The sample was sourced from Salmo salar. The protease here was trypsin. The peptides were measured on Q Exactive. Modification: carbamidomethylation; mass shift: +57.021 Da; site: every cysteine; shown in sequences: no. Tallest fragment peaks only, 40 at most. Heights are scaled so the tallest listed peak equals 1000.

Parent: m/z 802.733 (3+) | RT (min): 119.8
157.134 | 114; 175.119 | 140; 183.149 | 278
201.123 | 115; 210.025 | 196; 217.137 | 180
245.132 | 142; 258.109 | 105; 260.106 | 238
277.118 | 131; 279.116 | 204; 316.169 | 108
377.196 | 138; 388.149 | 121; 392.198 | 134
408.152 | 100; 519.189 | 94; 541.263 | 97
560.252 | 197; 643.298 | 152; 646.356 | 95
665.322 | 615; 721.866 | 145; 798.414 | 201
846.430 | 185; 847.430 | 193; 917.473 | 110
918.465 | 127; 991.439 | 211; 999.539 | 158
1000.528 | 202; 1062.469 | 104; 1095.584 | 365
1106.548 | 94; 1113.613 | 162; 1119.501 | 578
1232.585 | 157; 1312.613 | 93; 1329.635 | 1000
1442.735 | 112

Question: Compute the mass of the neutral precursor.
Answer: M = (m/z − 1.00728) × 3 = 2405.177 Da.

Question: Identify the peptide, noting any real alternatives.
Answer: LAMQEFMILPIGASNFHEAMR [0.98]

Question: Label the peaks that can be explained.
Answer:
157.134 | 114 a2+; 175.119 | 140 y1+; 183.149 | 278 ?
201.123 | 115 ?; 210.025 | 196 ?; 217.137 | 180 int(MI-CO)
245.132 | 142 int(MI); 258.109 | 105 int(QE); 260.106 | 238 int(MQ)
277.118 | 131 int(EF); 279.116 | 204 int(FM); 316.169 | 108 b3+
377.196 | 138 y3+; 388.149 | 121 ?; 392.198 | 134 int(FMI)
408.152 | 100 ?; 519.189 | 94 ?; 541.263 | 97 ?
560.252 | 197 y10++; 643.298 | 152 y5+; 646.356 | 95 ?
665.322 | 615 y12++; 721.866 | 145 y13++; 798.414 | 201 ?
846.430 | 185 ?; 847.430 | 193 ?; 917.473 | 110 ?
918.465 | 127 ?; 991.439 | 211 y8+; 999.539 | 158 ?
1000.528 | 202 ?; 1062.469 | 104 y9+; 1095.584 | 365 ?
1106.548 | 94 ?; 1113.613 | 162 ?; 1119.501 | 578 y10+
1232.585 | 157 y11+; 1312.613 | 93 y12-NH3+; 1329.635 | 1000 y12+
1442.735 | 112 ?

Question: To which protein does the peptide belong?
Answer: Beta-enolase (ENO3, B5DGQ7), residues 163 to 183 (not unique: other genes encoding it, 2).